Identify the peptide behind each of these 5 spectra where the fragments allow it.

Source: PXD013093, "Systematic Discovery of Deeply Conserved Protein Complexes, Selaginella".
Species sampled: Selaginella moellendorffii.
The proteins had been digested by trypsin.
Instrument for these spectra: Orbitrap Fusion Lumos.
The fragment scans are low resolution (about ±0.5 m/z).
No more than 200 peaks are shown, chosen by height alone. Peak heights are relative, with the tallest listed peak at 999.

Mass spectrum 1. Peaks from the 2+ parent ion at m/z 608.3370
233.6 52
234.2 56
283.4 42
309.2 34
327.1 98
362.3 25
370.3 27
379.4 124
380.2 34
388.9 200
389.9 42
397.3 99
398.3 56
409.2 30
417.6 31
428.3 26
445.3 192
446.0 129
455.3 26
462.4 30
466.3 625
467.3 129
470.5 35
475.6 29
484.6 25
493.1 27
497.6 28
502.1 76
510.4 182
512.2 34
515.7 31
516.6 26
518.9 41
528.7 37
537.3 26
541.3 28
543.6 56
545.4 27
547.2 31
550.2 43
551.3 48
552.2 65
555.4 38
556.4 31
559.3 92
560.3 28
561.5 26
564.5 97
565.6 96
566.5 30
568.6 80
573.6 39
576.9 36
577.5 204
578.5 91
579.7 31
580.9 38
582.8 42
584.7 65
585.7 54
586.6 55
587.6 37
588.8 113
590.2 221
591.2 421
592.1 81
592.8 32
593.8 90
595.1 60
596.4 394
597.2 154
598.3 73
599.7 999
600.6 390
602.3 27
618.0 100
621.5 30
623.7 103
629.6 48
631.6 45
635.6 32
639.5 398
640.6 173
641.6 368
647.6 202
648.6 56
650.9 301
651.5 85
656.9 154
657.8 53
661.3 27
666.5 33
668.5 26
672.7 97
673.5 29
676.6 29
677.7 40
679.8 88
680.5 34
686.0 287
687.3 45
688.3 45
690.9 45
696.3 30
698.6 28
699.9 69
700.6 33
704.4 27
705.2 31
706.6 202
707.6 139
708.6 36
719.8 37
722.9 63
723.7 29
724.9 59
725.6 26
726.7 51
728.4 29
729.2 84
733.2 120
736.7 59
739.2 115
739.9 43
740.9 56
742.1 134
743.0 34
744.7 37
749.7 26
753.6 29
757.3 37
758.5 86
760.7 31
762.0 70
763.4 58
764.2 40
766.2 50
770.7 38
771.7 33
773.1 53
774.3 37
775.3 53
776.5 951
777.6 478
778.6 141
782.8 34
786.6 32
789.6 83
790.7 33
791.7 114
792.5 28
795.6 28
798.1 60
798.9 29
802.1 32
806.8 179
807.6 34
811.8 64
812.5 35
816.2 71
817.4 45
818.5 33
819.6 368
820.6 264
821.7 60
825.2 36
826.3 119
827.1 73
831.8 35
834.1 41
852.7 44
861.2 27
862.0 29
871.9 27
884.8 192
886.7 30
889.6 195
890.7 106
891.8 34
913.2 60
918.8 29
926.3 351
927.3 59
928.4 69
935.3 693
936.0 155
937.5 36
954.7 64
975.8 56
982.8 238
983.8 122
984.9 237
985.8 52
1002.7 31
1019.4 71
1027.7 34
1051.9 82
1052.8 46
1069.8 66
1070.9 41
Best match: none found

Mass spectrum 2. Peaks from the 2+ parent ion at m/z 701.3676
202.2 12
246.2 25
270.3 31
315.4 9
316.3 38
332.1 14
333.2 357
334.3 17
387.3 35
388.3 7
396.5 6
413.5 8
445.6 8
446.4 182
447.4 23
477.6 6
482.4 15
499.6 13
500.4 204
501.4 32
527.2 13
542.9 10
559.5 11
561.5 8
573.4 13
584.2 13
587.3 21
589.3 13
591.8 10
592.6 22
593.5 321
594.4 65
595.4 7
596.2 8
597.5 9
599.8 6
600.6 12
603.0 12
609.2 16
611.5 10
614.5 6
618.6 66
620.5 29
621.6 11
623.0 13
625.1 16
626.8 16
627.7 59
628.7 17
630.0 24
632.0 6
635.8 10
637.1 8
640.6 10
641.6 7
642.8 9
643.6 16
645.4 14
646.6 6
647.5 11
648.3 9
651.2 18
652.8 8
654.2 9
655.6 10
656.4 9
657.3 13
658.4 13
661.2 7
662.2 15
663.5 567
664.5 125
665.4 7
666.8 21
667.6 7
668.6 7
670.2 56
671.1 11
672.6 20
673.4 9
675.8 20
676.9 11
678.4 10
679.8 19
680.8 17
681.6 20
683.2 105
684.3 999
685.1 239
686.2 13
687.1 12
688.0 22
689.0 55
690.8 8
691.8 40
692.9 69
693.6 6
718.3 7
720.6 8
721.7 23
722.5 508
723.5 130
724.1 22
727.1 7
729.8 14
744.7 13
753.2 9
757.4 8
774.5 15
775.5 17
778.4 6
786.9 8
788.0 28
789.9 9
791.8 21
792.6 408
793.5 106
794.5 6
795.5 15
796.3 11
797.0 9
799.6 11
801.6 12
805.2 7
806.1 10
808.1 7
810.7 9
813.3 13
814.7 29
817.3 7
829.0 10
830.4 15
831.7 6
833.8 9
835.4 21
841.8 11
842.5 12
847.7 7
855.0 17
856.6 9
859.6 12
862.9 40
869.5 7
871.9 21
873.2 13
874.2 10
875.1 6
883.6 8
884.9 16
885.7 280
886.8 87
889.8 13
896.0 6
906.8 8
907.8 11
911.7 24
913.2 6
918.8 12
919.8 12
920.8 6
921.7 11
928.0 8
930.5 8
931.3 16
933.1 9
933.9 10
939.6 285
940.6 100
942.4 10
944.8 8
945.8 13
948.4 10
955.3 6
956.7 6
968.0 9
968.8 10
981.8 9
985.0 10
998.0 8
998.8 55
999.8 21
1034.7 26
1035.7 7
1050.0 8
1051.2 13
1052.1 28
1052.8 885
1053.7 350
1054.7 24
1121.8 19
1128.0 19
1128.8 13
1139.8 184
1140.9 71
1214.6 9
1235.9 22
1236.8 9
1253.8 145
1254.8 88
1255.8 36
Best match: no reliable match

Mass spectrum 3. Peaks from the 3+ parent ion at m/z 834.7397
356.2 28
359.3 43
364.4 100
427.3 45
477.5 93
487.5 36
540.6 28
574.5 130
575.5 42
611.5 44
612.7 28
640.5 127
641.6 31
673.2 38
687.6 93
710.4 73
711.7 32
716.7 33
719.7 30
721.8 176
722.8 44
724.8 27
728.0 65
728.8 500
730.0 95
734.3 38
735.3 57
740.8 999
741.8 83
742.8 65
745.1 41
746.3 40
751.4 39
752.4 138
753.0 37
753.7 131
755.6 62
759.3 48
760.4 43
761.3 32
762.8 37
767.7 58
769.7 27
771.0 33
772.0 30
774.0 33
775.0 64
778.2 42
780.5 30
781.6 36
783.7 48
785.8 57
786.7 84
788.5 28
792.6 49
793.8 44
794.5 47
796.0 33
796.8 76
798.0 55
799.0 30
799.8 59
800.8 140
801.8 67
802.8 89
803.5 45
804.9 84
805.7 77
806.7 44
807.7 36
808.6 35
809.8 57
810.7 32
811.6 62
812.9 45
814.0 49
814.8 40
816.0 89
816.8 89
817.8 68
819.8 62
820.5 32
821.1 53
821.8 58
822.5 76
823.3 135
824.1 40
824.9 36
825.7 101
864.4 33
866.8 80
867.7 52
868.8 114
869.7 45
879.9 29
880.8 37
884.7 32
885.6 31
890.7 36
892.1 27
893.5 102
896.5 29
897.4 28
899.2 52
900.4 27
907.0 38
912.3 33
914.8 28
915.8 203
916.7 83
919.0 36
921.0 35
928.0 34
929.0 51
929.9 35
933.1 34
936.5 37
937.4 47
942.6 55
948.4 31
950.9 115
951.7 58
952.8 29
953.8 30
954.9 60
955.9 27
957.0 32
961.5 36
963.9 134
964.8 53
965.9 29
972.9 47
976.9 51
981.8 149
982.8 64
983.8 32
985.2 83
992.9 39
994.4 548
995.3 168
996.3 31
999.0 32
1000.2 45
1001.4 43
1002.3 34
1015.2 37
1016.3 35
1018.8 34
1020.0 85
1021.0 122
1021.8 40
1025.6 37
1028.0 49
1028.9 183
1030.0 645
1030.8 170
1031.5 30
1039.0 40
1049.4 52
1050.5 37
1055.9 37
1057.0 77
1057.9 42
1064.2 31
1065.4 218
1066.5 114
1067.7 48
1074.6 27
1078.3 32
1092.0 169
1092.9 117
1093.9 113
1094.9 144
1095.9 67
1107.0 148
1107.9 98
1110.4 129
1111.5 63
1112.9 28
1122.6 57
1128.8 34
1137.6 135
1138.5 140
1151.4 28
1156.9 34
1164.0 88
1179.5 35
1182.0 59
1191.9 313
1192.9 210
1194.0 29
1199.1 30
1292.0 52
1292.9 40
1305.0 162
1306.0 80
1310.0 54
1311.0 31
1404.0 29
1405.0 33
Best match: no confident match

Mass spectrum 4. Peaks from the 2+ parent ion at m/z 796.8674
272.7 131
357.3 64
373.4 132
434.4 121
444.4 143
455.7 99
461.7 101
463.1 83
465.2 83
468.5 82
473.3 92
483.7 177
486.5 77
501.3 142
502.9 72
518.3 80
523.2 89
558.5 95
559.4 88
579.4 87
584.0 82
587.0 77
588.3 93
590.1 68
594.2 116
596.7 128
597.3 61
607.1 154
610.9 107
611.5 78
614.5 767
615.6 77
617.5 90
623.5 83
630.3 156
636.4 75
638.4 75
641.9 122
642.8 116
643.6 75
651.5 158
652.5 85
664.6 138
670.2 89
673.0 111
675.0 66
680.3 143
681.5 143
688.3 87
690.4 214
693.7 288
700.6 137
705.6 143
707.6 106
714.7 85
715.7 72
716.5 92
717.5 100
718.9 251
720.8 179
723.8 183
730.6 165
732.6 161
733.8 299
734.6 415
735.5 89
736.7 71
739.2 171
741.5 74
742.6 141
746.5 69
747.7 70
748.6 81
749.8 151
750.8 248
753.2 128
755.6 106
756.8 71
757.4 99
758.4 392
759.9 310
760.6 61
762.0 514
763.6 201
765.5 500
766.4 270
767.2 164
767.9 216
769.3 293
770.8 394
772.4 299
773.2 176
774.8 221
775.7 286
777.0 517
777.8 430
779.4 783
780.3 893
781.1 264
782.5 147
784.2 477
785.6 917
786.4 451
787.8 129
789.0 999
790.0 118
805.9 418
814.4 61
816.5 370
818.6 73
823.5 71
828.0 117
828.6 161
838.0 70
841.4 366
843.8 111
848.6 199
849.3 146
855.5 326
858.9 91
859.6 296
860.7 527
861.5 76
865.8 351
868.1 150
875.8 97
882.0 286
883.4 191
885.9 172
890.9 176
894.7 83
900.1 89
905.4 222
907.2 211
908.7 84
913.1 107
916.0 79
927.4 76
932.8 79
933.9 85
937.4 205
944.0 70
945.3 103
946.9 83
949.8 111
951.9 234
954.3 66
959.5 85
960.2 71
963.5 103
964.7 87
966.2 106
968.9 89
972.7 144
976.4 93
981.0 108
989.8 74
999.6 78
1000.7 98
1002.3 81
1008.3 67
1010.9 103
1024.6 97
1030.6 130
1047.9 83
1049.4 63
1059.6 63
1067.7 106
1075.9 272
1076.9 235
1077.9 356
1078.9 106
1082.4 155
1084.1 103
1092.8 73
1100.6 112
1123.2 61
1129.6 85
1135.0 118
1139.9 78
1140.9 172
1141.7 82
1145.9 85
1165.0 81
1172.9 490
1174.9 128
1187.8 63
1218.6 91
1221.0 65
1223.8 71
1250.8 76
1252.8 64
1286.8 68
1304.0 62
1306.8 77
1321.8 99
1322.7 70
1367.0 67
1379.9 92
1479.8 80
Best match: no peptide assigned

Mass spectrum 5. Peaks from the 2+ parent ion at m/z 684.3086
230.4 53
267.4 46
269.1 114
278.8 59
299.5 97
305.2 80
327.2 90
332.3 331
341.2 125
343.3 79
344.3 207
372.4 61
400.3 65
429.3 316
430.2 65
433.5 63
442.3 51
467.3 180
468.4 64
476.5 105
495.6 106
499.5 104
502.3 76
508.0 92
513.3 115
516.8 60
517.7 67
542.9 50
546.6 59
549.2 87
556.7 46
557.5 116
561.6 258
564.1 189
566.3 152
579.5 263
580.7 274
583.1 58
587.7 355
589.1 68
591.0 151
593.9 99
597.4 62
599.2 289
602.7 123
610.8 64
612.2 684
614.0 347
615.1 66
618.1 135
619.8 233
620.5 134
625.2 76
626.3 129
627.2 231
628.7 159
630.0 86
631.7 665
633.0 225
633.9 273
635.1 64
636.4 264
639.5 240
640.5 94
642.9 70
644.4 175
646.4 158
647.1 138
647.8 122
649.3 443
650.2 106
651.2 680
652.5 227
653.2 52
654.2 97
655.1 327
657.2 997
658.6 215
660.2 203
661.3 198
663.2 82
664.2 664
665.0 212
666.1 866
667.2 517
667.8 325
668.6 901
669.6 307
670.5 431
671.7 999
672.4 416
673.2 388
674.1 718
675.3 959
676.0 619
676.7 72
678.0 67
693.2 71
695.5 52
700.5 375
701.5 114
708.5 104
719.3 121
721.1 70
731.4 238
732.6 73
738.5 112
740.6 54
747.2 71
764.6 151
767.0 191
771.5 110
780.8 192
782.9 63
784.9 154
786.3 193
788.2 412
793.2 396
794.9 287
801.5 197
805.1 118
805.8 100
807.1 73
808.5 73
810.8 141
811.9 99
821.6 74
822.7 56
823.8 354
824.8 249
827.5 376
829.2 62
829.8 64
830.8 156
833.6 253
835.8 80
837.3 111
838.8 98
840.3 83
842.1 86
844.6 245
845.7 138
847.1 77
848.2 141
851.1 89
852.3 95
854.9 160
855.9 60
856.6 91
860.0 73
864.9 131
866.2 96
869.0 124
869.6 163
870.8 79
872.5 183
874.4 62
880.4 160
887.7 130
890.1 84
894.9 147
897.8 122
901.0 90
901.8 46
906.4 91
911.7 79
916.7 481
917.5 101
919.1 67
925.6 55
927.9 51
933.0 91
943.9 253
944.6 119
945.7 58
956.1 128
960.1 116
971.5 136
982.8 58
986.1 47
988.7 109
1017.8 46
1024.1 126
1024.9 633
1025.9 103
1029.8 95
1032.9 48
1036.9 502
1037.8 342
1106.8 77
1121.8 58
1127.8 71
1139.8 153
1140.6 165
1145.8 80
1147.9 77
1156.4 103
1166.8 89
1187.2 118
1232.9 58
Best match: no peptide assigned